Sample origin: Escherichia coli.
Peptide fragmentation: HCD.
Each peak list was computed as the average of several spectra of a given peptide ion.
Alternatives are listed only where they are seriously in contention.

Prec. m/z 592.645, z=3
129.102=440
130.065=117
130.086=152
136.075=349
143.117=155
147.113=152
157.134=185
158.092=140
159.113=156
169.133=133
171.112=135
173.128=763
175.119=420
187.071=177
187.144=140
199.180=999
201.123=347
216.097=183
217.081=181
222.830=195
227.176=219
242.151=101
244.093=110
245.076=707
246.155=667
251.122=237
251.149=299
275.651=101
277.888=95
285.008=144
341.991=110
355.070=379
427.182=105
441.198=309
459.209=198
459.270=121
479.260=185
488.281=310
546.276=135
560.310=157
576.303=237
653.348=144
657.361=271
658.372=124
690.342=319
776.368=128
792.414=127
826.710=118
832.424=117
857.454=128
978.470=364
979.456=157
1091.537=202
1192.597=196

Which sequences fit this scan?
ILDELTLC[Carbamidomethyl]KSDLEAR (confidence 99%)

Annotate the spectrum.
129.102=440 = ?
130.065=117 = ?
130.086=152 = ?
136.075=349 = ?
143.117=155 = ?
147.113=152 = ?
157.134=185 = ?
158.092=140 = y(1)-NH3
159.113=156 = ?
169.133=133 = ?
171.112=135 = ?
173.128=763 = ?
175.119=420 = y(1)
187.071=177 = ?
187.144=140 = ?
199.180=999 = a(2)
201.123=347 = ?
216.097=183 = ?
217.081=181 = ?
222.830=195 = ?
227.176=219 = b(2)
242.151=101 = ?
244.093=110 = ?
245.076=707 = ?
246.155=667 = y(2)
251.122=237 = ?
251.149=299 = ?
275.651=101 = ?
277.888=95 = ?
285.008=144 = ?
341.991=110 = ?
355.070=379 = ?
427.182=105 = ?
441.198=309 = ?
459.209=198 = int. DELT
459.270=121 = ?
479.260=185 = ?
488.281=310 = y(4)
546.276=135 = y(9) 2+
560.310=157 = ?
576.303=237 = ?
653.348=144 = y(11) 2+
657.361=271 = ?
658.372=124 = ?
690.342=319 = y(6)
776.368=128 = ?
792.414=127 = b(14)-H2O 2+
826.710=118 = ?
832.424=117 = ?
857.454=128 = ?
978.470=364 = y(8)
979.456=157 = ?
1091.537=202 = y(9)
1192.597=196 = y(10)

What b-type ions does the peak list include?
b2.

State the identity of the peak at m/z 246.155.
For m/z 246.155, the assignment is y(2): the last 2 residues (AR), charge 1+.

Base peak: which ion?
At m/z 199.180 the ion is a(2), which denotes the first 2 residues (IL), charge 1+, minus CO.

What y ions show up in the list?
y1, y2, y4, y6, y8, y9, y10 and y11.